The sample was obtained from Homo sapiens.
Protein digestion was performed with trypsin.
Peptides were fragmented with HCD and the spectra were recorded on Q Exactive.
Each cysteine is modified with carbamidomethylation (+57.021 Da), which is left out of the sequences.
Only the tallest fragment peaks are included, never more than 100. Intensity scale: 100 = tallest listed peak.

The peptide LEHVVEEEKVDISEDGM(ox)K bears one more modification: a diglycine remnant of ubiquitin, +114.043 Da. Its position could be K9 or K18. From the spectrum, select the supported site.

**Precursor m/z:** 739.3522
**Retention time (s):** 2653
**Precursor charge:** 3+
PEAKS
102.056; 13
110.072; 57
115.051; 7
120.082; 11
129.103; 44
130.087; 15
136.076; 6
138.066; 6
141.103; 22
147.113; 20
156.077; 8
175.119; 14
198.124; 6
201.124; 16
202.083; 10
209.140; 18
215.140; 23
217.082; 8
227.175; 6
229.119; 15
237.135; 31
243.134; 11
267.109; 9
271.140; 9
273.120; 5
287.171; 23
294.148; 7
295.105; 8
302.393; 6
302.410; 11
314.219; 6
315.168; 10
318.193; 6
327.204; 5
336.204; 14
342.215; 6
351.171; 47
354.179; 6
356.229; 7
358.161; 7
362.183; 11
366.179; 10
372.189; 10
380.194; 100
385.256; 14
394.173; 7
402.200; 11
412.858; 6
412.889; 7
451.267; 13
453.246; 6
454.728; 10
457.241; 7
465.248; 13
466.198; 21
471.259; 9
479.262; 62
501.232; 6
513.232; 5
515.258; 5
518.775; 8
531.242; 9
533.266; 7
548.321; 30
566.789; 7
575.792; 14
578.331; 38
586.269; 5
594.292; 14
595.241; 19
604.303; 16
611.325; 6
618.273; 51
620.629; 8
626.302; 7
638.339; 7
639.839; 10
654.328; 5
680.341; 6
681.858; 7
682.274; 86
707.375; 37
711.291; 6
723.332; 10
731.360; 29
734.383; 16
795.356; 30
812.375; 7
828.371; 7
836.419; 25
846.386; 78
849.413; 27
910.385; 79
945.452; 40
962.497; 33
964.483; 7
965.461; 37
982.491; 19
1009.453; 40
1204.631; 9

ion(s): y3 at 351.171, y6 at 682.274 and y8 at 910.385 | fits: K9 | does not fit: K18. The modification sits at K9, so the peptide is LEHVVEEEK(gg)VDISEDGM(ox)K.

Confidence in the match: 99%
Ion assignments:
147.113  y1
294.148  y2
351.171  y3
466.198  y4
595.241  y5
682.274  y6
795.356  y7
910.385  y8
1009.453  y9
626.302  y10^2+
243.134  b2
380.194  b3
479.262  b4
578.331  b5
707.375  b6
836.419  b7
965.461  b8
604.303  b9^2+
129.103  y1-H2O
130.087  y1-NH3
287.171  y3-CH4SO
402.200  y4-CH4SO
531.242  y5-CH4SO
618.273  y6-CH4SO
731.360  y7-CH4SO
846.386  y8-CH4SO
945.452  y9-CH4SO
362.183  b3-H2O
215.140  a2
451.267  a4
201.124  int. IS
209.140  int. HV-CO
217.082  int. SE
229.119  int. VE
237.135  int. HV
267.109  int. EH
314.219  int. K(gg)V-CO
336.204  int. HVV
342.215  int. K(gg)V
354.179  int. EK(gg)-H2O
358.161  int. VEE
366.179  int. EHV
372.189  int. EK(gg)
453.246  int. EK(gg)V-H2O
457.241  int. K(gg)VD
465.248  int. EHVV
471.259  int. EK(gg)V
501.232  int. EEK(gg)
102.056  imm. E
110.072  imm. H